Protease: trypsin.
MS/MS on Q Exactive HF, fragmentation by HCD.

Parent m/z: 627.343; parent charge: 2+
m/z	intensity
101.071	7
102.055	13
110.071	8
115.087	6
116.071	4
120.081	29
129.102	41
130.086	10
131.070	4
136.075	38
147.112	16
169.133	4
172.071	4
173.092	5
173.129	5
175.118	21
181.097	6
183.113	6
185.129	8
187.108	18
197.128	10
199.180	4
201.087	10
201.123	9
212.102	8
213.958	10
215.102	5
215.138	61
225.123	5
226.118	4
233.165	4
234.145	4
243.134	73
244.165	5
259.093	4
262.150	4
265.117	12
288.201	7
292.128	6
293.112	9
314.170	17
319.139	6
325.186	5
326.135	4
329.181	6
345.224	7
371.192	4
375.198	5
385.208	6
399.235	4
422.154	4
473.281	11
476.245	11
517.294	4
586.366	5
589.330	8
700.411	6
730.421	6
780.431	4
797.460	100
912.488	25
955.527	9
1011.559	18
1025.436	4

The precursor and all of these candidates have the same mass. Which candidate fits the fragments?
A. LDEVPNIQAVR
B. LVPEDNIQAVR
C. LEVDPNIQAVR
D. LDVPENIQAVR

LEVDPNIQAVR, candidate C. Count the b and y ions that match: 7 for A, 5 for B, 10 for C and 5 for D.

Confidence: 0.99
Interpreted peaks: immonium Q at 101.071; immonium E at 102.055; y1 at 175.118; internal VD-CO at 187.108; internal PN at 212.102; internal VD at 215.102; a2 at 215.138; b2-H2O at 225.123; b2 at 243.134; internal PNI at 325.186; y3 at 345.224; y7²⁺ at 399.235; y4 at 473.281; y5 at 586.366; y6 at 700.411; y7-NH3 at 780.431; y7 at 797.460; y8 at 912.488; y9 at 1011.559